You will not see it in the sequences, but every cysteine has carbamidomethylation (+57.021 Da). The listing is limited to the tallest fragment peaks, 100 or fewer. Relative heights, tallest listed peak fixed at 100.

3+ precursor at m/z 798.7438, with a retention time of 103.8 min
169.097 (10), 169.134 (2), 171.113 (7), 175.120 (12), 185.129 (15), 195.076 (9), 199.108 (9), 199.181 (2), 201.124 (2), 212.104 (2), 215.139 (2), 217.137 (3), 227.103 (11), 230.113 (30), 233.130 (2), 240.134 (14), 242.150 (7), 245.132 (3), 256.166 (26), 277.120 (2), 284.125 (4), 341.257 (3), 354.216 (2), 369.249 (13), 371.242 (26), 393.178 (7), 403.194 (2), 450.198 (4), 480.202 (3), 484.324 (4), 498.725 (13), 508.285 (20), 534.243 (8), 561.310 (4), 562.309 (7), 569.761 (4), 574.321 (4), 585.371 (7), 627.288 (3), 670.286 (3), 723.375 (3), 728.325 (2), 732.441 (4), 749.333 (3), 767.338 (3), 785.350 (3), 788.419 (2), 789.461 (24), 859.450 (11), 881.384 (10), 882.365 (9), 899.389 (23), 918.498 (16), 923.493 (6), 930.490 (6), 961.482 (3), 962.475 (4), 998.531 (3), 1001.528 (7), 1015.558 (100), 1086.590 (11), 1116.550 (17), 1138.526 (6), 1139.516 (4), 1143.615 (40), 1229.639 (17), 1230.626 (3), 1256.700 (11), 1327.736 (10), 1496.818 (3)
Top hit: TQYSFSANPAALGAPEGFTIPVR (secure)
PTMs: none; Monoisotopic mass: 2393.2016 Da; From protein: Formate--tetrahydrofolate ligase (fhs1, A1B1M8); Residues: 488-510; Protein's organism: Paracoccus denitrificans; Neutral mass: 2393.210 Da; Order not shown by the fragments: T1-Q2, S6-A7, P9-A10, P21-V22
Annotated peaks:
* 169.097 = int(PA)
* 171.113 = int(LG)
* 175.120 = y1
* 185.129 = int(AL)
* 199.108 = int(PE-CO)
* 212.104 = b2-H2O
* 215.139 = int(TI)
* 227.103 = int(PE)
* 230.113 = b2
* 240.134 = int(PAA)
* 242.150 = int(ALG)
* 256.166 = int(AAL)
* 284.125 = int(PEG)
* 354.216 = y3-NH3
* 371.242 = y3
* 393.178 = b3
* 480.202 = b4
* 484.324 = y4
* 508.285 = y9++
* 585.371 = y5
* 627.288 = b5
* 732.441 = y6
* 767.338 = b7-H2O
* 785.350 = b7
* 789.461 = y7
* 881.384 = b8-H2O
* 882.365 = b8-NH3
* 899.389 = b8
* 918.498 = y8
* 998.531 = y9-NH3
* 1001.528 = y20++
* 1015.558 = y9
* 1086.590 = y10
* 1138.526 = b11
* 1143.615 = y11
* 1256.700 = y12
* 1327.736 = y13

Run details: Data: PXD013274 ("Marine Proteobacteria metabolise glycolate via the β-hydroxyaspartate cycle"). The sample material stems from Paracoccus denitrificans PD1222. The study asks how marine Proteobacteria assimilate glyoxylate derived from glycolate, and proposes the β-hydroxyaspartate cycle. The proteome of Paracoccus denitrificans grown on glycolate was compared with growth on succinate, with four replicate cultures per carbon source. The sample: strain: PD1222; material: cells; time: mid-exponential phase; extract: SDS lysate, tryptic peptides (SP3). Protein digestion was performed with trypsin. Instrument used: Q Exactive.